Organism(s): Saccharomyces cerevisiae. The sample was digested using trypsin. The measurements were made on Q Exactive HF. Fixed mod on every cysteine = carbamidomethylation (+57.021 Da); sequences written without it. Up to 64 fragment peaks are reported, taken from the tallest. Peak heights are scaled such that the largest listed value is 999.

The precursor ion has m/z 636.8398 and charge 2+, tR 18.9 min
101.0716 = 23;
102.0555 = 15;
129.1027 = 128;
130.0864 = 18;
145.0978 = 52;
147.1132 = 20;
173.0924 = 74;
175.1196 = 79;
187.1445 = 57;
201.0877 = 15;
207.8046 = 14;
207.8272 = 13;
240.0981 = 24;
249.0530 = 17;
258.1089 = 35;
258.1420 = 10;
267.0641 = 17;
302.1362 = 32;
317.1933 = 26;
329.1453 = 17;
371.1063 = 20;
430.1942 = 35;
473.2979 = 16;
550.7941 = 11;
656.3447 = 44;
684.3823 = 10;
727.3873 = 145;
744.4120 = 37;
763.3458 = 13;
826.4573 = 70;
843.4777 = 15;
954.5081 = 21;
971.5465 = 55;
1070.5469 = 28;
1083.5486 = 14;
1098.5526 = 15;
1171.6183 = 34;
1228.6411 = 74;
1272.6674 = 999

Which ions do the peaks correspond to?
1272.6674 (precursor) | 727.3873 (y7-NH3) | 175.1196 (y1) | 173.0924 (b2) | 826.4573 (y8-NH3) | 971.5465 (y9) | 145.0978 (a2) | 656.3447 (y6-NH3) | 744.4120 (y7) | 430.1942 (b4) | 1171.6183 (y11) | 302.1362 (b3) | 317.1933 (y3) | 101.0716 (immonium Q) | 954.5081 (y9-NH3) | 329.1453 (internal AEQ) | 473.2979 (y4) | 1098.5526 (b11) | 843.4777 (y8) | 102.0555 (immonium E) | 1083.5486 (y10-NH3) | 550.7941 (y10(2+))

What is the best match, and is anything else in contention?
TAEQVAAERAAR
Assignment confidence: 0.99